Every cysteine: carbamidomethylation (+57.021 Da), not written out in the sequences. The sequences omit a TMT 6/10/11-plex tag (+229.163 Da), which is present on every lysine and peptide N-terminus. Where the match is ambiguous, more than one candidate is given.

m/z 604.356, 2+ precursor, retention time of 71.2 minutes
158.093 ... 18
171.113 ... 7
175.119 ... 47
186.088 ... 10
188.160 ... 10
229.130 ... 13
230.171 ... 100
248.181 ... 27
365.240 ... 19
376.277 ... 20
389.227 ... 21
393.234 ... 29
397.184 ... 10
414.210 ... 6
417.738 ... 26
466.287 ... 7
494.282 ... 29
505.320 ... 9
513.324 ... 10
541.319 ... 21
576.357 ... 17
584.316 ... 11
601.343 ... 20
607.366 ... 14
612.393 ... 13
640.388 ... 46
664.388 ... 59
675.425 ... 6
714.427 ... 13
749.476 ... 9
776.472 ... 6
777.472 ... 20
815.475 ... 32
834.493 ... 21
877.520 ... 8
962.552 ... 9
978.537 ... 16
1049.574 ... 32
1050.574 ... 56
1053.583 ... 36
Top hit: YTIGLGQAR (99%)
Mods: only the fixed ones
Calculated mass: 1206.6924 Da
Bonds covered: 8 of 8
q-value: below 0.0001
From protein: Hydroxymethylglutaryl-CoA synthase, cytoplasmic (Hmgcs1, Q8JZK9)
Position in protein: 47-55
Measured neutral mass: 1206.697 Da
Peak annotations:
158.093 ... 18 [y1-NH3]
171.113 ... 7 [internal IG]
175.119 ... 47 [y1]
186.088 ... 10 [internal GQ]
188.160 ... 10 [?]
229.130 ... 13 [y2-NH3]
230.171 ... 100 [intact tag]
248.181 ... 27 [?]
365.240 ... 19 [a1]
376.277 ... 20 [?]
389.227 ... 21 [?]
393.234 ... 29 [b1]
397.184 ... 10 [?]
414.210 ... 6 [y4-NH3]
417.738 ... 26 [?]
466.287 ... 7 [a2]
494.282 ... 29 [b2]
505.320 ... 9 [?]
513.324 ... 10 [?]
541.319 ... 21 [?]
576.357 ... 17 [?]
584.316 ... 11 [y6-NH3]
601.343 ... 20 [y6]
607.366 ... 14 [b3]
612.393 ... 13 [?]
640.388 ... 46 [?]
664.388 ... 59 [b4]
675.425 ... 6 [?]
714.427 ... 13 [y7]
749.476 ... 9 [a5]
776.472 ... 6 [?]
777.472 ... 20 [b5]
815.475 ... 32 [y8]
834.493 ... 21 [b6]
877.520 ... 8 [?]
962.552 ... 9 [b7]
978.537 ... 16 [?]
1049.574 ... 32 [?]
1050.574 ... 56 [?]
1053.583 ... 36 [?]

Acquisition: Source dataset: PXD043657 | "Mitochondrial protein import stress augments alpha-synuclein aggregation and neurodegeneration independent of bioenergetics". In terms of species, the sample is from Mus musculus. Recorded for this sample: material: spinal cord, Triton X-100 insoluble fraction; extract: 0.5% Triton X-100 insoluble fraction. The protease here was trypsin. Instrument: Orbitrap Fusion Lumos.